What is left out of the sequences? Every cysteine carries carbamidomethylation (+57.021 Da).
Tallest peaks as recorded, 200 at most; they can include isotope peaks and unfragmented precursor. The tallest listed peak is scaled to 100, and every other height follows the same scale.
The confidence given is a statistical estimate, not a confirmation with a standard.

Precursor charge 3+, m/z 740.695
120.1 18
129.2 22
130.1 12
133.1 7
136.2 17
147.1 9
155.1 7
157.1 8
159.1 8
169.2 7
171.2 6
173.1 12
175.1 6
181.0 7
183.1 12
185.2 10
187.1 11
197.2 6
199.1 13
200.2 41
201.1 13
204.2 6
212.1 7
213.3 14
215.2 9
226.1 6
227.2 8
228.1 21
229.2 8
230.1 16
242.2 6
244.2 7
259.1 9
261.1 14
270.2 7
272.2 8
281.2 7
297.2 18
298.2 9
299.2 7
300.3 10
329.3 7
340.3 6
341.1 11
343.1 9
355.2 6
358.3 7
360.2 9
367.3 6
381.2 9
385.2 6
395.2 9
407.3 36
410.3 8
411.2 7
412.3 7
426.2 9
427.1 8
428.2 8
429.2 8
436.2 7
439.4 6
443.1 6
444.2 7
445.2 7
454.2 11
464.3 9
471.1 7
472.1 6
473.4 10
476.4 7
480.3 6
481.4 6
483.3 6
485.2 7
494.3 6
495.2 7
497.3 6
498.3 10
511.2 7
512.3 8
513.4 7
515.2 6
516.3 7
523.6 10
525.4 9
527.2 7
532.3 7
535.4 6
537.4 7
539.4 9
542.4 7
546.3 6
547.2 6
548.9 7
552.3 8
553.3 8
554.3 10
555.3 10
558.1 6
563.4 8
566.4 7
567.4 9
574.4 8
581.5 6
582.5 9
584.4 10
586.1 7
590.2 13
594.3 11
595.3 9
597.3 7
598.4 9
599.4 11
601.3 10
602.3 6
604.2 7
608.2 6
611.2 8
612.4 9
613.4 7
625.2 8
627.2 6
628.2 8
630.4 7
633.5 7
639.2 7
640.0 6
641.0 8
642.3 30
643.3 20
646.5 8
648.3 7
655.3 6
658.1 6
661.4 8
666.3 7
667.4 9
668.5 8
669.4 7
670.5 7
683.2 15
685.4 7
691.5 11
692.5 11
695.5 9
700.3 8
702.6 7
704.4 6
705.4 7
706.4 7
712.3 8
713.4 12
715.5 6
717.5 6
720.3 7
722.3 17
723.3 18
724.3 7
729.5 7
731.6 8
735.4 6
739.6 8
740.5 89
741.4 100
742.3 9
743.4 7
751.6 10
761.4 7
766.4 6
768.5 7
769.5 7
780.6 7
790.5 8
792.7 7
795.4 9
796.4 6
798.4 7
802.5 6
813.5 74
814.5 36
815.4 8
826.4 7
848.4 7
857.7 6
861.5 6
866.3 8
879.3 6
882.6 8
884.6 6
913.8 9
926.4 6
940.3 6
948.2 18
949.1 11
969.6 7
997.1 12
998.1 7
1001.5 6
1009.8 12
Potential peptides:
- NLSLS[+79.9663]GHVGFDSLPDQLVNK [very low, 35%]
- NLS[+79.9663]LSGHVGFDSLPDQLVNK [very low, 35%]
- NLSLSGHVGFDS[+79.9663]LPDQLVNK [very low, 30%]
These differ only in where the modification sits.
Observed mass: 2219.063 Da
Labelled peaks for the first candidate:
  120.1 immonium F
  147.1 y1
  200.2 a2
  228.1 b2
  261.1 y2
  360.2 y3
  407.3 y7(2+)
  473.4 y4 or b9(2+)
  601.3 y5
  813.5 y7 or y15(2+)
  926.4 y8

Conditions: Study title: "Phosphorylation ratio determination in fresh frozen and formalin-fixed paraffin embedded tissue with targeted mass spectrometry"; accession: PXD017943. Species sampled: Homo sapiens. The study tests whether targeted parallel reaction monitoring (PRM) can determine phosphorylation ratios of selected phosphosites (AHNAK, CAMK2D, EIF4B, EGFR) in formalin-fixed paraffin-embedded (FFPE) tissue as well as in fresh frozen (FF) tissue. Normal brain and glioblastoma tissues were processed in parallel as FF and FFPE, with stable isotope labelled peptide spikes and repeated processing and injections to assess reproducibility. The sample: material: fresh frozen brain tissue; clinical group: normal brain. Instrument for these spectra: Orbitrap Fusion Lumos. Fragments were measured at unit resolution, so match them within 0.5 m/z.